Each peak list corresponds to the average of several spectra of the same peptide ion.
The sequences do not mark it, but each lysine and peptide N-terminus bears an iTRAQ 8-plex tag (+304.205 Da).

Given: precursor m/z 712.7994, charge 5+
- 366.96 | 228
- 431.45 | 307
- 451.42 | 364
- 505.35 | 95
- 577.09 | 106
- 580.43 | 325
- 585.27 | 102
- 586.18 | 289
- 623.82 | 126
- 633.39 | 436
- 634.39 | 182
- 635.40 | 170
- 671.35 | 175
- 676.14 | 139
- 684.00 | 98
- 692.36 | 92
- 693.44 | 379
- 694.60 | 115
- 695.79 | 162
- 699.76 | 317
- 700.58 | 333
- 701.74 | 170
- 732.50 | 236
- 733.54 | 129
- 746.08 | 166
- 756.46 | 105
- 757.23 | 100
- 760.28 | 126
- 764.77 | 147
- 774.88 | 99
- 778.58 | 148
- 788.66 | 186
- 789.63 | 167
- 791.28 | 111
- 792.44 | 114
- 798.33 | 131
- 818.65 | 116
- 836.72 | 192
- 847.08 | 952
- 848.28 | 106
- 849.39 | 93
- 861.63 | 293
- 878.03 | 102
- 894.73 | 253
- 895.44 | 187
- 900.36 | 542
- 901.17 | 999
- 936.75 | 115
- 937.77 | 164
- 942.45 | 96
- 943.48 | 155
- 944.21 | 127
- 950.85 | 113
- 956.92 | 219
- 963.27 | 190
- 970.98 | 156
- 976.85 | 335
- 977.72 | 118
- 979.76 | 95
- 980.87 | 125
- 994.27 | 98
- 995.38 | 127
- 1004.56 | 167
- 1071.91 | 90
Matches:
* SLQVEPLVVELDQLGSEGSQLQNVLEK 0.90
Modifications: only the fixed ones | Intensity explained: 33% | Cleavages seen: 11 of 26 | Stretches of unproven order: S1-L2, P6-Q13, S16-N23
Fragment ions:
b5²⁺	431.45
y1	451.42
b2	505.35
y2	580.43
b3	633.39
b3+i	634.39
y3	693.44
y3+i	694.60
b4	732.50
b4+i	733.54
y4	792.44
y12²⁺	818.65
y13²⁺	847.08
b5	861.63
b13²⁺	878.03
b15²⁺	963.27

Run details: This sample is of Arabidopsis thaliana origin. The method of fragmentation was CID. Fragment masses are of low resolution, good to about 0.5 m/z.